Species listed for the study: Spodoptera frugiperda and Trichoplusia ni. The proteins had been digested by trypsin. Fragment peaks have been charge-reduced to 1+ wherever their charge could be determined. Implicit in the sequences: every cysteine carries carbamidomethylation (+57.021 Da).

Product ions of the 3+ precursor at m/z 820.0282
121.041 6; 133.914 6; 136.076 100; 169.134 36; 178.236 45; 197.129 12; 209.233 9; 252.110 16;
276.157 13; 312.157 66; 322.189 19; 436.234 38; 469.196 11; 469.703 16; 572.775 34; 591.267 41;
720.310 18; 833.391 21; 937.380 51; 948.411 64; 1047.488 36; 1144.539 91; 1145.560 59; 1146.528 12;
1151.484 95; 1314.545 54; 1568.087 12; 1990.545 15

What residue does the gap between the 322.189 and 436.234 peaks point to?
The gap comes to 114.045. The residue that fits is asparagine (N), residue mass 114.043.

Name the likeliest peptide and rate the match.
1. ALHNPCEDVDYPVDIEAEDEK (99%)

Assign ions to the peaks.
276.157 y2 | 591.267 y5 | 720.310 y6 | 833.391 y7 | 948.411 y8 | 1047.488 y9 | 1144.539 y10 | 572.775 y10++ | 322.189 b3 | 436.234 b4 | 937.380 b8 | 469.196 b8++ | 1151.484 b10 | 1314.545 b11 | 169.134 int(PV-CO) | 197.129 int(PV) | 252.110 int(HN) | 312.157 int(PVD) | 136.076 imm(Y)

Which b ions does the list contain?
b3, b4, b8, b10 and b11.

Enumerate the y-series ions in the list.
y2, y5, y6, y7, y8, y9 and y10.